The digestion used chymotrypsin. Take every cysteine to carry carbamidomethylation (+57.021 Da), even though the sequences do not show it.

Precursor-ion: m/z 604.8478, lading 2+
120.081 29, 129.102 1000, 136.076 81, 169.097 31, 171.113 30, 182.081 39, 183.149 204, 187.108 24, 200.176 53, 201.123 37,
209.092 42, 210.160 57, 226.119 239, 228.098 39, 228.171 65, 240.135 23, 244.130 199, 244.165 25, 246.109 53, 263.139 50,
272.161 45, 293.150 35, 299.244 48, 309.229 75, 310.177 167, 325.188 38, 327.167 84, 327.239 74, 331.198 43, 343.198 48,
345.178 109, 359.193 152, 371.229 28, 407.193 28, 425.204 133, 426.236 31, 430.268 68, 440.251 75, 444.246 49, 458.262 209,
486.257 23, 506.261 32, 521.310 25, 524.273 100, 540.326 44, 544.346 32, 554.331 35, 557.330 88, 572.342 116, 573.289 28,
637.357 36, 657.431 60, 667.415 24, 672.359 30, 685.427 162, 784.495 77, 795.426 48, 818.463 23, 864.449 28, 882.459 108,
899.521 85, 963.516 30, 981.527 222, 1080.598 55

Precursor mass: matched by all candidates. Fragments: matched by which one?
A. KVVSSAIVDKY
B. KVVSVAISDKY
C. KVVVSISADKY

Candidate A.

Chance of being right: 99%
Peak annotations: 136.076 = imm. Y, 182.081 = y1, 200.176 = a2, 210.160 = b2-H2O, 228.098 = SSA-H2O internal, 228.171 = b2, 246.109 = SSA internal, 272.161 = SAI internal, 293.150 = y2-NH3, 299.244 = a3, 309.229 = b3-H2O, 310.177 = y2, 327.239 = b3, 343.198 = VDK internal, 345.178 = VSSA internal, 359.193 = SSAI internal, 371.229 = SAIV internal, 407.193 = y3-H2O, 425.204 = y3, 506.261 = y4-H2O, 524.273 = y4, 544.346 = a6, 554.331 = b6-H2O, 572.342 = b6, 637.357 = y5, 657.431 = a7, 667.415 = b7-H2O, 685.427 = b7, 784.495 = b8, 795.426 = y7, 864.449 = y8-H2O, 882.459 = y8, 899.521 = b9, 963.516 = y9-H2O, 981.527 = y9, 1080.598 = y10